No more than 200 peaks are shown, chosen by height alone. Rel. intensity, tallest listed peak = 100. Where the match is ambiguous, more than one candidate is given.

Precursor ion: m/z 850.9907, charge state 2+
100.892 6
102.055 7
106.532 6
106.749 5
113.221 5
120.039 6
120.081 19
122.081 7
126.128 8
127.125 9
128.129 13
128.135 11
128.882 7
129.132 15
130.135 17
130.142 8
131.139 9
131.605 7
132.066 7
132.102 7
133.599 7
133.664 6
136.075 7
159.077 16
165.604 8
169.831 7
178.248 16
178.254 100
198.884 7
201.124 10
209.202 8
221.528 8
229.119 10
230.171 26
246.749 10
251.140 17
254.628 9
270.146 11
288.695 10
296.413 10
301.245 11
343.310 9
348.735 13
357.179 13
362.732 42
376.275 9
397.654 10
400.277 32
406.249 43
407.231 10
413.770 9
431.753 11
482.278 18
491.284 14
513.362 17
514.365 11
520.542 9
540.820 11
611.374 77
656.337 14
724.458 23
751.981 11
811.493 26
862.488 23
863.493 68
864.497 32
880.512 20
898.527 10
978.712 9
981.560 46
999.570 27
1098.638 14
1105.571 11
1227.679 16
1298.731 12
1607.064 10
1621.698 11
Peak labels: 102.055: Imm-E; 126.128: tag reporter; 127.125: tag reporter; 128.129: tag reporter; 128.135: tag reporter; 129.132: tag reporter; 130.135: tag reporter; 130.142: tag reporter; 131.139: tag reporter; 132.102: y1; 230.171: intact tag; 400.277: b2; 611.374: b4; 724.458: b5; 811.493: b6; 880.512: b7-H2O; 898.527: b7; 981.560: b8-H2O; 999.570: b8; 1098.638: b9; 1227.679: b10; 1298.731: b11
Leading candidate: (+229.16)-GLPNLSSTVEAISAL, 0.99
PTMs: a TMT 6/10/11-plex tag on the N-terminus; Formula: C72[13C]4H130N17[15N]O25; Monoisotopic mass: 1699.9559 Da; Error: +6.4 ppm; Explained intensity: 35%; Bond coverage: 10 of 14; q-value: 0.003; Neutral mass: 1699.967 Da; Cleavage: one end was not made by the enzyme; Order taken from the database: G1-L2, P3-N4, I12-A14

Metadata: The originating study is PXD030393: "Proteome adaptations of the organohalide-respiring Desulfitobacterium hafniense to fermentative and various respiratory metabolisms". The origin of the sample is Desulfitobacterium hafniense DCB-2. Recorded for this sample: strain: DCB-2; material: cells; extract: OFF-Gel peptide fraction; fraction: 01. Digest: trypsin. Instrument = Orbitrap Fusion Lumos; fragmentation = HCD.